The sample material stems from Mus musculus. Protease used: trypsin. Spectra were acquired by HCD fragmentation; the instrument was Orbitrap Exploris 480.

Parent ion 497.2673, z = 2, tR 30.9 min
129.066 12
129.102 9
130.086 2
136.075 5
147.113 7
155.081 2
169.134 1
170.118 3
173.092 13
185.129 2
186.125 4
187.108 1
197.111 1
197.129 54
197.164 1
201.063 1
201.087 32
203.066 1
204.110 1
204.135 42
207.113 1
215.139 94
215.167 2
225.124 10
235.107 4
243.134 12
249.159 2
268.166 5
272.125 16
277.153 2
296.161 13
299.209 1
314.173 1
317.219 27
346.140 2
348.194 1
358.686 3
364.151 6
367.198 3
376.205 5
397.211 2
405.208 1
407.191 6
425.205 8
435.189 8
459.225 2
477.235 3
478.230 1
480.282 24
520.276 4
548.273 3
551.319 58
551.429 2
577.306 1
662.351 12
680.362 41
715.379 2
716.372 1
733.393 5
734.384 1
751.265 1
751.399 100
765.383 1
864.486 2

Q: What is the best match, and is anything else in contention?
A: EIAEAYLGK, secure

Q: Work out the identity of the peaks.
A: y7 (751.399) | a2 (215.139) | y5 (551.319) | y2 (204.135) | y6 (680.362) | internal AE (201.087) | y3 (317.219) | y4 (480.282) | internal AEA (272.125) | internal AE-CO (173.092) | b3-H2O (296.161) | y6-H2O (662.351) | b2 (243.134) | b2-H2O (225.124) | y1-H2O (129.102) | b4-H2O (425.205) | internal AEAY (435.189) | y1 (147.113) | internal EAY (364.151) | y7-H2O (733.393) | immonium Y (136.075) | y7++ (376.205) | internal AY (235.107) | y2-H2O (186.125) | y7-H2O++ (367.198) | internal EAYL (477.235) | y8 (864.486) | internal EAY-H2O (346.140) | internal IA (185.129) | internal YL (277.153) | y1-NH3 (130.086) | internal YL-CO (249.159) | y2-NH3 (187.108) | b3 (314.173) | internal AY-CO (207.113) | internal AYL (348.194) | y3-H2O (299.209)

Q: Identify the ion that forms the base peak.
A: m/z 751.399 is assigned as y7, that is, the last 7 residues (AEAYLGK), charge 1+.

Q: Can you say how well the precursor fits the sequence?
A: Taking 497.2662 as the calculated m/z, the error equals +2.2 ppm.

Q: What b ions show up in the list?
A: b2 and b3.

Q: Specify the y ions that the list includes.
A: y1, y2, y3, y4, y5, y6, y7 and y8.